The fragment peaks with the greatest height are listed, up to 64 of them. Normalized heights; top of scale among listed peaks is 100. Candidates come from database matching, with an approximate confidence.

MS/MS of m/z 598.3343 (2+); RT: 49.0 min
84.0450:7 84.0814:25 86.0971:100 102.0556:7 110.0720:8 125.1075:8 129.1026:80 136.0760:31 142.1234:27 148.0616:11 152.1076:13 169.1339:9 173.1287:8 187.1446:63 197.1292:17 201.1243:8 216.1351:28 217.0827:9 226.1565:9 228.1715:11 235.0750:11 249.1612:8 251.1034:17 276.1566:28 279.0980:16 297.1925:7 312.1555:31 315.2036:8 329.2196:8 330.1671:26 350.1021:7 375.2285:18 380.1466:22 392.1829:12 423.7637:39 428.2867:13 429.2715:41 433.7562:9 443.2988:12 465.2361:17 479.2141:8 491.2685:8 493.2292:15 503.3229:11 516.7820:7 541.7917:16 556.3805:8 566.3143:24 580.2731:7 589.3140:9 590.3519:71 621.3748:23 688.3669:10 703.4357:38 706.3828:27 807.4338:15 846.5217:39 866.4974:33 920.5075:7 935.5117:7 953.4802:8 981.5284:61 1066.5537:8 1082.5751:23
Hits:
  LTDYISKVKE - almost certain
Modifications: none | Molecular formula: C54H90N12O18 | Calculated monoisotopic mass: 1194.6496 Da | Precursor error: +3.7 ppm | Explained intensity: 65% | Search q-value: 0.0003 | Protein: PRA1 family protein 3 (ARL6IP5, O75915) | Location: 179-188 | Species: Homo sapiens | Observed mass: 1194.654 Da | Order taken from the database: none
Interpreted peaks:
84.0450 7 E-H2O immonium
84.0814 25 K-NH3 immonium
86.0971 100 L/I immonium
102.0556 7 E immonium
110.0720 8 none
125.1075 8 none
129.1026 80 none
136.0760 31 Y immonium
142.1234 27 none
148.0616 11 y1+
152.1076 13 none
169.1339 9 none
173.1287 8 int. IS-CO
187.1446 63 a2+
197.1292 17 b2-H2O+
201.1243 8 int. IS
216.1351 28 int. SK
217.0827 9 int. TD
226.1565 9 none
228.1715 11 int. KV
235.0750 11 none
249.1612 8 none
251.1034 17 int. DY-CO
276.1566 28 y2+
279.0980 16 int. DY
297.1925 7 int. SKV-H2O
312.1555 31 b3-H2O+
315.2036 8 int. SKV
329.2196 8 int. ISK
330.1671 26 b3+
350.1021 7 none
375.2285 18 y3+
380.1466 22 int. TDY
392.1829 12 int. DYI
423.7637 39 none
428.2867 13 int. ISKV
429.2715 41 none
433.7562 9 y7++
443.2988 12 int. SKVK
465.2361 17 a4+
479.2141 8 int. DYIS
491.2685 8 y8++
493.2292 15 b4+
503.3229 11 y4+
516.7820 7 none
541.7917 16 y9++
556.3805 8 none
566.3143 24 none
580.2731 7 none
589.3140 9 none
590.3519 71 y5+
621.3748 23 none
688.3669 10 none
703.4357 38 y6+
706.3828 27 none
807.4338 15 none
846.5217 39 none
866.4974 33 y7+
920.5075 7 b8+
935.5117 7 none
953.4802 8 none
981.5284 61 y8+
1066.5537 8 none
1082.5751 23 y9+

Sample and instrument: Species sampled: Homo sapiens. Experimental condition: extract: MHC class I immunoprecipitated peptides. No protease was used to prepare these peptides. Source instrument: orbitrap.